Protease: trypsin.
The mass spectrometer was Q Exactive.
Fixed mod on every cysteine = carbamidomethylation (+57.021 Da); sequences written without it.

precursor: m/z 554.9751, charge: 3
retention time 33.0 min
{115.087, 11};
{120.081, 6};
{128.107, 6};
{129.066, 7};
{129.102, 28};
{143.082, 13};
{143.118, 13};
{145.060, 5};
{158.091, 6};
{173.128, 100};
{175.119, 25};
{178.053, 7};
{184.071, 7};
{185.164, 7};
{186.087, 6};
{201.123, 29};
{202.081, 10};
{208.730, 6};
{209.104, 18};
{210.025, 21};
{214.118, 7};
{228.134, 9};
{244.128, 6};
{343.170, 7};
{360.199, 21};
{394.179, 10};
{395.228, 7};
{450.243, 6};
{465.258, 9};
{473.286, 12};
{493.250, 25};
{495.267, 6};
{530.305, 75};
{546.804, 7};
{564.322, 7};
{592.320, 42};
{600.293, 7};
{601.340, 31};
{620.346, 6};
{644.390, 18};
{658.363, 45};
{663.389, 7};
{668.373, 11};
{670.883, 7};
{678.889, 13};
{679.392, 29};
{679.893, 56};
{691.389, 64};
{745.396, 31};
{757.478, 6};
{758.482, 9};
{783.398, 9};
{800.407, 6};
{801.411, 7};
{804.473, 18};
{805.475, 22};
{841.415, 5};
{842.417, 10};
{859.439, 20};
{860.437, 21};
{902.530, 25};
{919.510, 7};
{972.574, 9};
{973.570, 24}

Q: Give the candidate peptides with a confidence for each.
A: AAGGHVVVINSGAGLNAR (99%)

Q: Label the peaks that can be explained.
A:
y5	530.305
b8	691.389
y7	658.363
b7	592.320
y8	745.396
y6	601.340
y1	175.119
b6	493.250
y3	360.199
y9 isotope	860.437
y9	859.439
b9	804.473
b2	143.082
y4	473.286
a2	115.087
b5	394.179
y9-NH3	842.417
int. NS	202.081
int. IN	228.134
a6	465.258
a8	663.389
int. NS-H2O	184.071
a7	564.322
int. AG	129.066
y3-NH3	343.170
y1-NH3	158.091
int. NA	186.087
int. SG	145.060

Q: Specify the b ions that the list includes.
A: b2, b5, b6, b7, b8 and b9.